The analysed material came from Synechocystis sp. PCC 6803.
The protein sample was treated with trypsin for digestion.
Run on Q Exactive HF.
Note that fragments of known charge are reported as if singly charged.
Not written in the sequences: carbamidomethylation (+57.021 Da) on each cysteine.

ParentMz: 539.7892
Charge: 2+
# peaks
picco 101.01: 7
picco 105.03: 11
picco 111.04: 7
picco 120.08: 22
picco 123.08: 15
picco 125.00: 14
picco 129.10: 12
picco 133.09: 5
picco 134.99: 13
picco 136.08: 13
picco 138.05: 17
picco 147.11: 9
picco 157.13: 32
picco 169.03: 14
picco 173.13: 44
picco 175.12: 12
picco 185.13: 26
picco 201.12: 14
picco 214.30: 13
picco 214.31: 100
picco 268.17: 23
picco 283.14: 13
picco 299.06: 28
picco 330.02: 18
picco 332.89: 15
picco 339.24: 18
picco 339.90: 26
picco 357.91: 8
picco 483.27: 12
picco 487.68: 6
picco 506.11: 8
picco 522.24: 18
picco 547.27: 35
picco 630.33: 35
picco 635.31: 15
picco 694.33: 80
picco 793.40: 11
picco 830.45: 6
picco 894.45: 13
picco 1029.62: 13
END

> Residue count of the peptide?
The peptide is 10 residues long.

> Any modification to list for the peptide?
Yes, oxidation on M7.

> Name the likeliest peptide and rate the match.
1. LATVFGM[Oxidation]APR - 99%

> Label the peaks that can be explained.
175.12: y1
547.27: y5
694.33: y6
793.40: y7
894.45: y8
185.13: b2
483.27: y5-64
630.33: y6-64
830.45: y8-64
268.17: b3-18
157.13: a2
120.08: immonium F

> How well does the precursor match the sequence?
A theoretical m/z of 539.7893 puts the error at -0.2 ppm.

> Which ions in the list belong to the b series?
b2.

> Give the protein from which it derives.
HrEpiB (sll0576, P74729), residues 166 to 175.